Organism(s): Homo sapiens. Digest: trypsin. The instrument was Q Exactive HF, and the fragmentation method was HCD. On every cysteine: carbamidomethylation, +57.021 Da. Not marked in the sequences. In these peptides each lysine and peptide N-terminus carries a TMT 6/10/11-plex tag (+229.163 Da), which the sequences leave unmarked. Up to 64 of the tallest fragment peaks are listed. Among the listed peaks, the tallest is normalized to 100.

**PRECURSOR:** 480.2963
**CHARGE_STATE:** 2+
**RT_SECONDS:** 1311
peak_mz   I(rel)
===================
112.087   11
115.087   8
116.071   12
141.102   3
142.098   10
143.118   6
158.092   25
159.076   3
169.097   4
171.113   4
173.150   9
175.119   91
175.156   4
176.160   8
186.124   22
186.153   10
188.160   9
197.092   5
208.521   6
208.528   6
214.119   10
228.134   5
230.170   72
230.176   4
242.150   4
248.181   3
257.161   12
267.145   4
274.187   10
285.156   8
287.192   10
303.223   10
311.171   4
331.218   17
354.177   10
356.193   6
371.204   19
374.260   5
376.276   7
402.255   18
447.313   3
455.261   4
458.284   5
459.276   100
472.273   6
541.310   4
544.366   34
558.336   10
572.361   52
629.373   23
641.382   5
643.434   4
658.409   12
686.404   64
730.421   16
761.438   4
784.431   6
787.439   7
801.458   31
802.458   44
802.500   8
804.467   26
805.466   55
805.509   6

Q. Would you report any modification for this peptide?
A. Modifications to report: none.

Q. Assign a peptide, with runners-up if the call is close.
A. TAGINVR
Confidence: firm

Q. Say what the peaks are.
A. b3 459.276 | y1 175.119 | intact tag 230.170 | b5 686.404 | b4 572.361 | a4 544.366 | y1-NH3 158.092 | y6 629.373 | int(NV-CO) 186.124 | y3-NH3 371.204 | b2 402.255 | b1 331.218 | y2-NH3 257.161 | a5 658.409 | imm R-NH3 112.087 | a1 303.223 | y5 558.336 | y2 274.187 | int(NV) 214.119 | int(GIN) 285.156 | int(AGIN) 356.193 | int(GI-CO) 143.118 | int(IN) 228.134 | a2 374.260 | int(GI) 171.113 | y5-NH3 541.310 | int(AGI) 242.150